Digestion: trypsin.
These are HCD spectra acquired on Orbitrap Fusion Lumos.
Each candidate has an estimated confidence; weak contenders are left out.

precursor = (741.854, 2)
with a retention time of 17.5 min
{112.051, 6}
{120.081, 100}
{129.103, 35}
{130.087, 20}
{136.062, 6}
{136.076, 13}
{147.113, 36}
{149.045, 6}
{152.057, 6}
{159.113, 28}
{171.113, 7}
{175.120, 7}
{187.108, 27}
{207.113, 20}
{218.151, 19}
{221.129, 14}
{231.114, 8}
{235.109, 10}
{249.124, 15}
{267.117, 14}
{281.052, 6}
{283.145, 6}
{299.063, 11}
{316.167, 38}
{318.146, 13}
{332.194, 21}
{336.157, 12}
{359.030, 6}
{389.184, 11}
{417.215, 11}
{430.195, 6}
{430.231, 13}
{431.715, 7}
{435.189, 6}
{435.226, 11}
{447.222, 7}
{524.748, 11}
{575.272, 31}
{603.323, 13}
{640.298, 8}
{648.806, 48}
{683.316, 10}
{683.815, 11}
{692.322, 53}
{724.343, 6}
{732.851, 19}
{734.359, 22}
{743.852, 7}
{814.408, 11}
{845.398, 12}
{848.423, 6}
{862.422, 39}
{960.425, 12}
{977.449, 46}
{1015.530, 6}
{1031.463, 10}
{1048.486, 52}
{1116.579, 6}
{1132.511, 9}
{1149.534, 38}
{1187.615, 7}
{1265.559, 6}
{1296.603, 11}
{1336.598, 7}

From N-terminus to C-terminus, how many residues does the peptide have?
Length: 13 residues.

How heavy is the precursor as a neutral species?
Result 1481.693 Da; calc: (m/z − 1.00728) × 2.

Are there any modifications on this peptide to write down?
No, there is none to report.

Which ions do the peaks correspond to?
| m/z | ion |
|---|---|
| 147.113 | y1 |
| 218.151 | y2 |
| 332.194 | y3 |
| 447.222 | y4 |
| 603.323 | y5 |
| 734.359 | y6 |
| 862.422 | y7 |
| 431.715 | y7++ |
| 977.449 | y8 |
| 1048.486 | y9 |
| 524.748 | y9++ |
| 1149.534 | y10 |
| 575.272 | y10++ |
| 1296.603 | y11 |
| 648.806 | y11++ |
| 692.322 | y12++ |
| 187.108 | b2 |
| 435.226 | b4 |
| 1265.559 | b11 |
| 1336.598 | b12 |
| 129.103 | y1-H2O |
| 130.087 | y1-NH3 |
| 430.195 | y4-NH3 |
| 845.398 | y7-NH3 |
| 960.425 | y8-NH3 |
| 1031.463 | y9-NH3 |
| 1132.511 | y10-NH3 |
| 640.298 | y11-NH3++ |
| 683.316 | y12-H2O++ |
| 683.815 | y12-NH3++ |
| 316.167 | b3-H2O |
| 417.215 | b4-H2O |
| 159.113 | a2 |
| 732.851 | precursor-H2O++ |
| 207.113 | internal SF-CO |
| 221.129 | internal FT-CO |
| 231.114 | internal FT-H2O |
| 235.109 | internal SF |
| 249.124 | internal FT |
| 318.146 | internal SFT-H2O |
| 336.157 | internal SFT |
| 435.189 | internal FTAD |
| 120.081 | F immonium |

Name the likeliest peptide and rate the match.
VSFTADQMRDNAK (high, 99%)

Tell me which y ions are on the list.
y1, y2, y3, y4, y5, y6, y7, y8, y9, y10, y11 and y12.